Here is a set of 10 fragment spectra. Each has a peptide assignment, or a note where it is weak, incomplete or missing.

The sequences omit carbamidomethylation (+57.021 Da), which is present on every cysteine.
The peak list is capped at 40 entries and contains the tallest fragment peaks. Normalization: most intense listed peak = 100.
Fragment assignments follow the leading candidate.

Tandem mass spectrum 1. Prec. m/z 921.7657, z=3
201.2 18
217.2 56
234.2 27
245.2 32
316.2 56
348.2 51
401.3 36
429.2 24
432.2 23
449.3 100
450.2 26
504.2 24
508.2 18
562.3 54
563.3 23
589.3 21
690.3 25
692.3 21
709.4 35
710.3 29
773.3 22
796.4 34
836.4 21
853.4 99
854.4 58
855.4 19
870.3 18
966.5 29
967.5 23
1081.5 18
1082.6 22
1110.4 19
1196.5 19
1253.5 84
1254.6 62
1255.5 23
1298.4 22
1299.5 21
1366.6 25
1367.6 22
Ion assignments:
y2	234.2
y3	348.2
y4	449.3
y5	562.3
y6	709.4
y7	796.4
y8	853.4
y9	966.5
y10	1081.5
y11	1196.5
y12	1253.5
y13	1366.6
b2	245.2
b3	316.2
b4	429.2
b5	589.3
b6	690.3
b11	1298.4
y4-NH3	432.2
y6-NH3	692.3
y8-NH3	836.4
b7-H2O	773.3
a2	217.2
a4	401.3
y4 isotope	450.2
y5 isotope	563.3
y8 isotope	854.4
y9 isotope	967.5
y12 isotope	1254.6
b11 isotope	1299.5
y13 isotope	1367.6
Matches:
#1 MIALCTTCM[Oxidation]AEVIGDDLGSFITNSK	0.99
Molecular formula: C115H191N29O41S4; Precursor error: +4.3 ppm; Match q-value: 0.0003; From protein: Nitrogenase molybdenum-iron protein beta chain (nifK, O84930); Organism: Trichodesmium erythraeum

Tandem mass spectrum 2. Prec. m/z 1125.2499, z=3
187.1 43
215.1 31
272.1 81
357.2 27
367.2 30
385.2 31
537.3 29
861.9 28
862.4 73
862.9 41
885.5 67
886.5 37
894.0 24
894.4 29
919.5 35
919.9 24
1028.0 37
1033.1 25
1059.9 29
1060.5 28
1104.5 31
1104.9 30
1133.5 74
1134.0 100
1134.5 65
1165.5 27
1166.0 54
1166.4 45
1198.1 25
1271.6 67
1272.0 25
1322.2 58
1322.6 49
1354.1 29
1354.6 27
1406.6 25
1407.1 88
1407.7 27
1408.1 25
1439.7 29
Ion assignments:
y7	885.5
y15++	894.4
y18++	1059.9
y20++	1166.0
y23++	1354.1
b2	215.1
b3	272.1
b4	385.2
b4-H2O	367.2
b6-H2O	537.3
a2	187.1
a4	357.2
y7 isotope	886.5
Matches:
#1 TIGLLGLTFKPDTDDM[Oxidation]RDAPSLDLIQELNR	0.90
Molecular formula: C146H241N39O50S; Precursor error: +1.3 ppm; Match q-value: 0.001; From protein: UDP-glucose 6-dehydrogenase (Tery_2477, Q111Y8); Organism: Trichodesmium erythraeum

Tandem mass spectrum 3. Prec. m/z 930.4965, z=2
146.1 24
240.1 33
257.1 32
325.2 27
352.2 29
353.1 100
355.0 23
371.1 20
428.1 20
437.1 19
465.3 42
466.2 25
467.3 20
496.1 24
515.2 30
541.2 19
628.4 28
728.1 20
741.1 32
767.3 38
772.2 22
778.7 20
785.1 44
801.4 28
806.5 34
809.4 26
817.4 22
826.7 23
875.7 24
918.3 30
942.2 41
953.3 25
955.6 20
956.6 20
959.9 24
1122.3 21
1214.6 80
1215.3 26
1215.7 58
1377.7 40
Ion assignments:
y11	1214.6
y12	1377.7
b2	257.1
b2-NH3	240.1
b3-H2O	352.2
b3-NH3	353.1
b4-H2O	465.3
b5-H2O	628.4
Matches:
#1 QQLLYPQSNLNISDVK	0.60

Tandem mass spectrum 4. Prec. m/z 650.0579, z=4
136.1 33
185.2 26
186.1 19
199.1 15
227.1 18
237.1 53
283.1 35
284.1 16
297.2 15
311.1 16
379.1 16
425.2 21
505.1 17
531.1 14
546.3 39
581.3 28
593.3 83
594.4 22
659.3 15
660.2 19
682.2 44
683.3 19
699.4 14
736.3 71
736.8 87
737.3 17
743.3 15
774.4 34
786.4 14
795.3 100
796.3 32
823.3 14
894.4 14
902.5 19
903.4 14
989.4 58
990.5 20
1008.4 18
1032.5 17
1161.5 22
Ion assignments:
y3	425.2
y5	593.3
y5++	297.2
b9-NH3	1032.5
a2	185.2
imm(Y)	136.1
y5 isotope	594.4
Matches:
#1 LVPEGNYYIHSAEGPDDM[Oxidation]PAHIR	0.60

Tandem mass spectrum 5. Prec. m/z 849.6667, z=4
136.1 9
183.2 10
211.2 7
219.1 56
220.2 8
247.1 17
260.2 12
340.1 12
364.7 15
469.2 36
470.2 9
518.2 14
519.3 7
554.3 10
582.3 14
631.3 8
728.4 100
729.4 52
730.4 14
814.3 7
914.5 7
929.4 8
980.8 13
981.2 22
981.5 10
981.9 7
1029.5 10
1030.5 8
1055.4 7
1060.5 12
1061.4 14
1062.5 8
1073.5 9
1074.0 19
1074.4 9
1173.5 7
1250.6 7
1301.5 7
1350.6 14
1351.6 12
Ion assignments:
y2	260.2
y5	631.3
y6	728.4
y6++	364.7
y8	914.5
y9	1029.5
y12	1350.6
b2	247.1
b9	929.4
b10	1060.5
b11	1173.5
b12	1301.5
b19++	1074.0
a2	219.1
y4 or b5	518.2
imm(Y)	136.1
y6 isotope	729.4
y9 isotope	1030.5
y12 isotope	1351.6
Matches:
#1 FVLSAGHGCMLQYALM[Oxidation]HLTGYDSVPIEEIK	0.85
Molecular formula: C152H235N37O45S3; Precursor error: -0.7 ppm; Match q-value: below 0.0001; From protein: Transketolase (Tery_0450, Q119B5); Organism: Trichodesmium erythraeum

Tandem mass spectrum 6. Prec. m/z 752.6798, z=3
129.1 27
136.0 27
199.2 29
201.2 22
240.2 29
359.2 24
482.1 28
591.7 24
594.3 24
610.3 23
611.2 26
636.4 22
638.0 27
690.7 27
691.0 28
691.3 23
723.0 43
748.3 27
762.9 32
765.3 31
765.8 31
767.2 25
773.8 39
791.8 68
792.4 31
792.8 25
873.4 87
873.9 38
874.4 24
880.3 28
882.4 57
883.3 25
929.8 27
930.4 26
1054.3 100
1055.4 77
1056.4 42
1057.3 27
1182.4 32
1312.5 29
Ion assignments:
y3	359.2
y5	636.4
y6	767.2
y7	882.4
y9	1054.3
y10	1182.4
y10++	591.7
y13++	765.3
b5-NH3	482.1
b6-H2O	610.3
b6-NH3	611.2
imm(Y)	136.0
y7 isotope	883.3
y9 isotope	1055.4
Matches:
#1 QAALDEVFAEKGDDMNYPSR	0.90
Molecular formula: C96H146N26O35S; Precursor error: +0.5 ppm; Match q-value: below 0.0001; From protein: 6-phosphogluconolactonase (pgl, Q118T7); Organism: Trichodesmium erythraeum

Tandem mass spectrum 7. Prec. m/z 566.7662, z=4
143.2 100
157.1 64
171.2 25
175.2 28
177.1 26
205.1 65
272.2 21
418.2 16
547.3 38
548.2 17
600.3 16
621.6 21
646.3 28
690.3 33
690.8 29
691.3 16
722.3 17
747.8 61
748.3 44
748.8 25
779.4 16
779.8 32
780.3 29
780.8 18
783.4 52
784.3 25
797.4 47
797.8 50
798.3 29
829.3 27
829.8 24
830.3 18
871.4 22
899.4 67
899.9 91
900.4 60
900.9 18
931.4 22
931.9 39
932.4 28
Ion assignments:
y1	175.2
y3	418.2
y4	547.3
y5	646.3
y6	783.4
y11++	722.3
y12++	779.8
y13++	829.3
y15++	931.9
y15+++	621.6
b2	171.2
b3	272.2
y1-H2O	157.1
a2	143.2
y4 isotope	548.2
y6 isotope	784.3
Matches:
#1 GITMGFVDLM[Oxidation]REDHVEQDR	0.99
Molecular formula: C94H150N28O33S2; Precursor error: -0.2 ppm; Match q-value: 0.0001

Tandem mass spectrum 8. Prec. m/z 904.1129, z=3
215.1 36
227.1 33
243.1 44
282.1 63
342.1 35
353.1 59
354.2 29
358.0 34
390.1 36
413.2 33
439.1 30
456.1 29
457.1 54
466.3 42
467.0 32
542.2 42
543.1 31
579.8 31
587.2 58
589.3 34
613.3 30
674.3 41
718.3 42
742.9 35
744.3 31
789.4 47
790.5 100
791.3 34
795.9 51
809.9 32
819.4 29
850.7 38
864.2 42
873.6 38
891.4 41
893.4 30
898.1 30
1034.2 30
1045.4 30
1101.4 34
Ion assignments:
y3	457.1
y13++	744.3
y16++	893.4
b3	282.1
b4	353.1
b5	466.3
b6	613.3
y3-H2O or y7++	439.1
parent-H2O+++	898.1
Matches:
#1 [Gln->pyro-Glu]-QVAAIM[Oxidation]LEALQGEGGIRPGDM[Oxidation]TYFK	0.90
Molecular formula: C119H188N30O38S2; Precursor error: +1.0 ppm; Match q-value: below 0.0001; From protein: Acetylornithine aminotransferase (argD, Q111I1); Organism: Trichodesmium erythraeum

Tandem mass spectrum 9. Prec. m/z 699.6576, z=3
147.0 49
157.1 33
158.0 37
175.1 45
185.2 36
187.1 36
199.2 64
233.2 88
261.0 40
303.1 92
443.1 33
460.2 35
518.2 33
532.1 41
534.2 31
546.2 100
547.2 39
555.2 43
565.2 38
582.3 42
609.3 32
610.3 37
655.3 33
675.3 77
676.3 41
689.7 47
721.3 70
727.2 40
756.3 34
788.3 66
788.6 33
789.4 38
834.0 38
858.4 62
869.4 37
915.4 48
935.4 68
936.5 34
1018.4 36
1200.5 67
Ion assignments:
y1	175.1
y6	675.3
y10++	582.3
b8	935.4
b9++	534.2
b11++	655.3
y1-H2O	157.1
a2	199.2
y6 isotope	676.3
b8 isotope	936.5
Matches:
#1 EPNTYTTQMELNIDNTGR	0.60

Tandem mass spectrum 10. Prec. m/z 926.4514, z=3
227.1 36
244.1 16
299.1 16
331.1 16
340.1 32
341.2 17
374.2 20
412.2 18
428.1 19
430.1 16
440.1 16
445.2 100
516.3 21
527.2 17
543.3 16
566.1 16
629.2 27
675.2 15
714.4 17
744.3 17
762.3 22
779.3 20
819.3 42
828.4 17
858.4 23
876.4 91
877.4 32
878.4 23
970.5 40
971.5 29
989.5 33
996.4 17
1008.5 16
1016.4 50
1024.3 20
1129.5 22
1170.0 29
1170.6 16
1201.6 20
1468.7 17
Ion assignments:
y3	374.2
y6	675.2
y7	762.3
y8	819.3
y9	876.4
y10	989.5
b5	430.1
b20++	1008.5
y7-H2O	744.3
y9-H2O	858.4
b4-NH3	299.1
b7-NH3	629.2
y9 isotope	877.4
Matches:
#1 GNSGNDTLIGWQGFDILLGGSGEDNLK	0.90
Molecular formula: C120H185N33O43; Precursor error: +0.7 ppm; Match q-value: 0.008

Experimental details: The sample comes from Trichodesmium erythraeum IMS101. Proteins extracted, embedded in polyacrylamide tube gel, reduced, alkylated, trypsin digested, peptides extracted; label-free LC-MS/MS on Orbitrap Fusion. Recorded for this sample: strain: IMS101. Peptides were generated by digestion with trypsin. Acquisition was done on Orbitrap Fusion. Fragment tolerance: 0.5 m/z.